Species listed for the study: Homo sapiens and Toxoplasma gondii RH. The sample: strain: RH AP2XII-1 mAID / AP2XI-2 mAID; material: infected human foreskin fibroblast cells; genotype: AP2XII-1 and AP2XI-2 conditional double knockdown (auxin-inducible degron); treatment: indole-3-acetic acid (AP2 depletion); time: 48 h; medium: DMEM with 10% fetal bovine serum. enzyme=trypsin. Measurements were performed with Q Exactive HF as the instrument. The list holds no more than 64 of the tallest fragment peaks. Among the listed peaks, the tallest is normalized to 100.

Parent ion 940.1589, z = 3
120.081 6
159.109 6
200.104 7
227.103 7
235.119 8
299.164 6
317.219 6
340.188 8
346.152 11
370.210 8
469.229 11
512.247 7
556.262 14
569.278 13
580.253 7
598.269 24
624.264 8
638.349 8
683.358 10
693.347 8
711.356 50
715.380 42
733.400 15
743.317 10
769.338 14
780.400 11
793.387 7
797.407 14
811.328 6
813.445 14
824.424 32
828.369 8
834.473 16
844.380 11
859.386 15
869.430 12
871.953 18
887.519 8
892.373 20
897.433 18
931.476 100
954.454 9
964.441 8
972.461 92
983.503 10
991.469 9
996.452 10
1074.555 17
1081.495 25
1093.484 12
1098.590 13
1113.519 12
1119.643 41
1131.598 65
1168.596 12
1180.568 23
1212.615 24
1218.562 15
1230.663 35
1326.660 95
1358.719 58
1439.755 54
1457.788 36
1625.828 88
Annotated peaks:
ion	m/z
y3	317.219
y7	733.400
y11	1212.615
y12	1326.660
y13	1439.755
y14	1625.828
y20^2	1168.596
b4	370.210
internal-LPE	340.188
internal-PELE	469.229
internal-PELEE	598.269
internal-PELEEL	711.356
Possible identities:
1) AVAQLPELEELWINDNHISSLEAVK - 0.90
PTMs: none
Molecular formula: C126H200N32O41
Theoretical neutral mass: 2817.4549 Da
Precursor mass error: -0.0 ppm
Backbone bonds with an ion: 8 of 24
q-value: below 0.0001
Precursor neutral mass: 2817.455 Da